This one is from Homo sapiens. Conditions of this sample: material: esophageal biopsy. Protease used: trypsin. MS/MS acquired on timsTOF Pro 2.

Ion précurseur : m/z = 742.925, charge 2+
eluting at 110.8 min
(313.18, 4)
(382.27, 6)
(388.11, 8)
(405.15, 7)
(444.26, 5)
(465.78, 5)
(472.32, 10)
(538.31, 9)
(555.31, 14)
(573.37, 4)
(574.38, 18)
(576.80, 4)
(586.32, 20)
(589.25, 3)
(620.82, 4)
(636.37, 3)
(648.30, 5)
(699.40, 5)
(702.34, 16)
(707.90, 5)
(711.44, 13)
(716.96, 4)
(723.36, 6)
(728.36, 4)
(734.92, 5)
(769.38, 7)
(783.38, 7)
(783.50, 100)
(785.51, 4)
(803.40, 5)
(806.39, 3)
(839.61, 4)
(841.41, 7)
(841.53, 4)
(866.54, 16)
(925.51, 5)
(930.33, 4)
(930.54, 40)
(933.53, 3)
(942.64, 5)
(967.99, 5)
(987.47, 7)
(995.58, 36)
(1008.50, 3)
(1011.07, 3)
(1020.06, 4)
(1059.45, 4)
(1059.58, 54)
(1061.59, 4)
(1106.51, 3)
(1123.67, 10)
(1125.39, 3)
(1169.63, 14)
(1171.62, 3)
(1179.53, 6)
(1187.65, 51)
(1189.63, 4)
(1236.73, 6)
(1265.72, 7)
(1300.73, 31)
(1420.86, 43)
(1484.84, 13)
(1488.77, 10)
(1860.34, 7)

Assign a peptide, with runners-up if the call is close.
ALLQEM[+15.9949]PLTALLR 0.99

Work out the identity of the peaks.
ion	m/z
y4	472.32
y5	573.37
y7	783.50
y8	930.54
y8²⁺	465.78
y9	1059.58
y10	1187.65
y11	1300.73
b5	555.31
b6	702.34
y8-CH4SO	866.54
y9-CH4SO	995.58
y10-H2O	1169.63
y11-CH4SO	1236.73
prec	1484.84

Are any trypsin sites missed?
No, none.

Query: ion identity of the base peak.
The identity of the m/z 783.50 peak is y7: the last 7 residues (PLTALLR), charge 1+.